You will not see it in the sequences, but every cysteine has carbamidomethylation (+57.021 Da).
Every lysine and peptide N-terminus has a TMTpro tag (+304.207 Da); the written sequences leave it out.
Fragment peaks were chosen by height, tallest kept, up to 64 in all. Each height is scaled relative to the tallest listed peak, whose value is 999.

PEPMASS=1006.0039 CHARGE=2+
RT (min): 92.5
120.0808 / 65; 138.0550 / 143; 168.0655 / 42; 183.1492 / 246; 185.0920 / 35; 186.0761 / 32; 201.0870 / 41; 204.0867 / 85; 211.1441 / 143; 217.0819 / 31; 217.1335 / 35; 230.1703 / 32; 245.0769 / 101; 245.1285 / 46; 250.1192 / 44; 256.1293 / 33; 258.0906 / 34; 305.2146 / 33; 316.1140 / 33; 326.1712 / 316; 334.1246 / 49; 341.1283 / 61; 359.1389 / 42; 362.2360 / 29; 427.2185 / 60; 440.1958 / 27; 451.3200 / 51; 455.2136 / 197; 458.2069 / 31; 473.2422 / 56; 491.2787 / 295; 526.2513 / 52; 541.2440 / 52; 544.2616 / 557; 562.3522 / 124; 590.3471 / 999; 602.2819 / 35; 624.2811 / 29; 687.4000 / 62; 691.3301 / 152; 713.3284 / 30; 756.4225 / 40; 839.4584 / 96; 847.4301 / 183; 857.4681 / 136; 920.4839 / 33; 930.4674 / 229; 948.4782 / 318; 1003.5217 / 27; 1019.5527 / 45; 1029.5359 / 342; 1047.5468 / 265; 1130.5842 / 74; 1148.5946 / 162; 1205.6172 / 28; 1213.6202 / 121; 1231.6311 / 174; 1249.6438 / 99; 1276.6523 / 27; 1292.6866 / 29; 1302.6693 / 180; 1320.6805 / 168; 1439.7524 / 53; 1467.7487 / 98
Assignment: GEVPCTVTTAFPLDEA - 99%
Modified residues: only the fixed ones
Chemical formula: C82[13C]7H140N18[15N]2O30S
Theoretical neutral mass: 2009.9940 Da
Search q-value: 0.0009
Peak labels: 334.12 (y_3) | 544.26 (y_5) | 691.33 (y_6) | 362.24 (b_1) | 491.28 (b_2) | 590.35 (b_3) | 687.40 (b_4) | 847.43 (b_5) | 948.48 (b_6) | 1047.55 (b_7) | 1148.59 (b_8) | 1249.64 (b_9) | 1320.68 (b_10) | 1467.75 (b_11) | 201.09 (y_2-H2O) | 316.11 (y_3-H2O) | 526.25 (y_5-H2O) | 930.47 (b_6-H2O) | 1029.54 (b_7-H2O) | 1130.58 (b_8-H2O) | 1231.63 (b_9-H2O) | 1302.67 (b_10-H2O) | 562.35 (a_3) | 920.48 (a_6) | 1019.55 (a_7) | 1292.69 (a_10) | 1439.75 (a_11) | 183.15 (int. PL-CO) | 211.14 (int. PL) | 217.08 (int. DE-CO) | 217.13 (int. FP-CO) | 245.08 (int. DE) | 245.13 (int. FP) | 258.09 (int. PC) | 326.17 (int. EVP) | 341.13 (int. PCT-H2O) | 359.14 (int. PCT) | 455.21 (int. PLDE) | 458.21 (int. VPCT) | 473.24 (int. FPLD) | 120.08 (imm. F) | 305.21 (tag ion)

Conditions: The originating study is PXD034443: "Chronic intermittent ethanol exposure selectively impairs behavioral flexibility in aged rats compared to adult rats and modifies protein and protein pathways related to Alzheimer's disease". Sample origin: Rattus norvegicus. Experimental condition: material: hippocampus; time: young adult (8 weeks old at start); tmt mix: ethanol gavage and water gavage rats; fraction: 15. The proteins had been digested by trypsin. MS used: Q Exactive HF.